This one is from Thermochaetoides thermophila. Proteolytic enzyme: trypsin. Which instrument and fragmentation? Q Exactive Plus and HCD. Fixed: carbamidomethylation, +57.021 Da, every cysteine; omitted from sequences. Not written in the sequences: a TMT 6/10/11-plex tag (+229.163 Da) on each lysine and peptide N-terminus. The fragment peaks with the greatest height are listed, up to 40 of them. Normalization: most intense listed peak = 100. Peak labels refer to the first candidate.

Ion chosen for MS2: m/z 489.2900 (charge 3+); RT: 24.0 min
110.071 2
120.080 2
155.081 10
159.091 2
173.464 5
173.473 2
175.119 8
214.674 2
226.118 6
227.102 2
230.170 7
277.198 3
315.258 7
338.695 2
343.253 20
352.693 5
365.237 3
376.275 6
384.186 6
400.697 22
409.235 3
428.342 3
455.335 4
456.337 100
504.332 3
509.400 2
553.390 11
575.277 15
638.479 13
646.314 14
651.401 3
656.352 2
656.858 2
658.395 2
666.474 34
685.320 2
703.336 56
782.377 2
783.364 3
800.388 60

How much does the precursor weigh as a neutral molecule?
1464.848 Da; that is (m/z − 1.00728) times 3.

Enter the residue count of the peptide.
Number of residues: 12.

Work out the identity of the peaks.
y1 175.119 | y5 575.277 | y6 646.314 | y7 703.336 | y8 800.388 | y8++ 400.697 | b1 343.253 | b2 456.337 | b3 553.390 | b4 666.474 | y3-NH3 384.186 | y7-H2O 685.320 | y8-H2O 782.377 | y8-NH3 783.364 | a1 315.258 | a2 428.342 | a4 638.479 | int. PG 155.081 | int. PGA 226.118 | int. PE 227.102 | cleaved tag 230.170

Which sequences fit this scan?
IIPIPGASSPER, firm

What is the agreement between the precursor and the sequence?
Theoretical m/z = 489.2907, thus error = -1.5 ppm.

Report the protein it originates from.
NADP-dependent oxidoreductase domain-containing protein (CTHT_0067010, G0SGN7, Chaetomium thermophilum), residues 278 to 289.